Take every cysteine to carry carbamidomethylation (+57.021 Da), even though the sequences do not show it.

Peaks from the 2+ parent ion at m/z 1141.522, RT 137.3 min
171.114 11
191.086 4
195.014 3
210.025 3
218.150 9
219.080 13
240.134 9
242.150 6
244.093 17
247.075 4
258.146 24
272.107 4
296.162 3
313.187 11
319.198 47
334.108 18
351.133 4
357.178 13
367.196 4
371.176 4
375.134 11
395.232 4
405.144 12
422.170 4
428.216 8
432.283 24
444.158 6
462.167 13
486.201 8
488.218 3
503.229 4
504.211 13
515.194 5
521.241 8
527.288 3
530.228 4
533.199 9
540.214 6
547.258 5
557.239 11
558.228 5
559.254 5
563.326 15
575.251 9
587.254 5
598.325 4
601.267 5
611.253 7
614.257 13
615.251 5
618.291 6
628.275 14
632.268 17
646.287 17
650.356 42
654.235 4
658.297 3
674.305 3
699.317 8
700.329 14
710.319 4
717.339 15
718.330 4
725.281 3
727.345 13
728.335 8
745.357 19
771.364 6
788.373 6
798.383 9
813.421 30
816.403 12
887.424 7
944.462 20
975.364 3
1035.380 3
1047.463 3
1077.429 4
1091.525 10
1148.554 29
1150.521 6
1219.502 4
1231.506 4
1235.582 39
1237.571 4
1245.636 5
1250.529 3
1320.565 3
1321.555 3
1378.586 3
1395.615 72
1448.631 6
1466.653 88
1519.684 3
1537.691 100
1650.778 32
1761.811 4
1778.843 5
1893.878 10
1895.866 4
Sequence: VASMDQLAACSGFMYSMITAK
Assignment confidence: 99%
Calculated monoisotopic mass: 2281.0251 Da; Intensity explained: 77%; Backbone bonds with an ion: 18 of 20; Organism: Staphylococcus aureus
Labelled peaks: 171.114 = b2, 191.086 = int(SM-CO), 218.150 = y2, 219.080 = int(SM), 240.134 = b3-H2O, 242.150 = int(QL), 244.093 = int(DQ), 247.075 = int(MD), 258.146 = b3, 313.187 = int(QLA), 319.198 = y3, 334.108 = int(SMD), 357.178 = int(DQL), 371.176 = b4-H2O, 375.134 = int(MDQ), 405.144 = int(ASMD), 428.216 = int(DQLA), 432.283 = y4, 462.167 = int(SMDQ), 486.201 = b5-H2O, 488.218 = int(MDQL), 504.211 = b5, 563.326 = y5, 614.257 = b6-H2O, 615.251 = b6-NH3, 618.291 = y11 2+, 632.268 = b6, 650.356 = y6, 727.345 = b7-H2O, 728.335 = b7-NH3, 745.357 = b7, 798.383 = b8-H2O, 813.421 = y7, 816.403 = b8, 887.424 = b9, 944.462 = y8, 1047.463 = b10, 1091.525 = y9, 1148.554 = y10, 1235.582 = y11, 1320.565 = b13-H2O, 1321.555 = b13-NH3, 1378.586 = y12-NH3, 1395.615 = y12, 1448.631 = y13-H2O, 1466.653 = y13, 1519.684 = y14-H2O, 1537.691 = y14, 1650.778 = y15, 1761.811 = y16-NH3, 1778.843 = y16, 1893.878 = y17

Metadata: Source species: Staphylococcus aureus. Conditions of this sample: material: cytoplasmic proteins; method: label-free nanoLC-MS/MS. Cleavage enzyme: trypsin.